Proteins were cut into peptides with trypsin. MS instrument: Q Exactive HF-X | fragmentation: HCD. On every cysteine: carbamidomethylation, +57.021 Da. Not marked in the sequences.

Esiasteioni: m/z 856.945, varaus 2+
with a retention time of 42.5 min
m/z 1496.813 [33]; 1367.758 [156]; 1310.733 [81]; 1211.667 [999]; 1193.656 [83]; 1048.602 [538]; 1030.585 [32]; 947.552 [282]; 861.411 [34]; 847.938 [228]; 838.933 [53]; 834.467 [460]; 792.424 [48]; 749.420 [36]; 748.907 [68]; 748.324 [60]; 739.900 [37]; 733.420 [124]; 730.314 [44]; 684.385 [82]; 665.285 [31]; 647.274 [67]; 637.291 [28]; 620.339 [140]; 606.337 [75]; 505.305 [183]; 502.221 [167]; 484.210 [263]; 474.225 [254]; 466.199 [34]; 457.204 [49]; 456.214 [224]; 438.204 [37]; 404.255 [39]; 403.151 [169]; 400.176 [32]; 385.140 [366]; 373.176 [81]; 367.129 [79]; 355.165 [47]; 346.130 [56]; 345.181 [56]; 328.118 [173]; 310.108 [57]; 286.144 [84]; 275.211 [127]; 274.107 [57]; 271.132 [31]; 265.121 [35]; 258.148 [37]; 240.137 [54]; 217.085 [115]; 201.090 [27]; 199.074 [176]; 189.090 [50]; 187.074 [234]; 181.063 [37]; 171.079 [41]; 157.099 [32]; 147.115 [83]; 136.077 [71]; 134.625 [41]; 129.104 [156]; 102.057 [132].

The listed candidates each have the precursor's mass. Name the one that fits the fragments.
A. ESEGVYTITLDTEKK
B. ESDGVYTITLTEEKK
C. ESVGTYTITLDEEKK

A = ESEGVYTITLDTEKK. b and y ion matches: 21 for A, 7 for B and 11 for C.

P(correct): 0.99
Peak assignments: 1211.667 y10, 1048.602 y9, 834.467 y7, 385.140 b4-H2O, 947.552 y8, 484.210 b5-H2O, 474.225 a5, 187.074 EG internal, 847.938 precursor-H2O²⁺, 505.305 y4, 199.074 b2-H2O, 328.118 b3-H2O, 403.151 b4, 502.221 b5, 129.104 y1-H2O, 1367.758 y12, 620.339 y5, 102.057 a1, 275.211 y2, 733.420 y6, 217.085 b2, 286.144 EGV internal, 1193.656 y10-H2O, 147.115 y1, 684.385 y12²⁺, 373.176 SEGV internal, 1310.733 y11, 606.337 y10²⁺, 136.077 imm(Y), 748.907 y13²⁺, 647.274 b6-H2O, 748.324 b7-H2O, 274.107 SEG internal, 346.130 b3, 240.137 EK-H2O internal, 189.090 a2, 792.424 y14²⁺, 404.255 y3, 258.148 EK internal, 739.900 y13-H2O²⁺, 265.121 YT internal, 861.411 b8-H2O, 1496.813 y13, 1030.585 y9-H2O, 157.099 GV internal, 665.285 b6, 637.291 a6